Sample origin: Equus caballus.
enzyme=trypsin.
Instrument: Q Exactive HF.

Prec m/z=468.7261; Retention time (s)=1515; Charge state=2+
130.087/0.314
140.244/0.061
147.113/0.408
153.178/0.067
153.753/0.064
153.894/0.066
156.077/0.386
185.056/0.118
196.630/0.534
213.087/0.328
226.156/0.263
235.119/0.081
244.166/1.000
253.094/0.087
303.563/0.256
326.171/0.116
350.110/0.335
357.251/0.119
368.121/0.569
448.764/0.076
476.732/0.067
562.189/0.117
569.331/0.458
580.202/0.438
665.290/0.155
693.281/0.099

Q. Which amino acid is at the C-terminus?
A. K (lysine).

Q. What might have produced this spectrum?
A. DDHPN(deam)LPK [99%]

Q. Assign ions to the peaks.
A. y1-NH3 (130.087), y1 (147.113), PN(deam) internal (213.087), y2-H2O (226.156), HP internal (235.119), y2 (244.166), DH internal (253.094), PN(deam)L internal (326.171), b3-H2O (350.110), y3 (357.251), b3 (368.121), b5-H2O (562.189), y5 (569.331), b5 (580.202), a6 (665.290), b6 (693.281)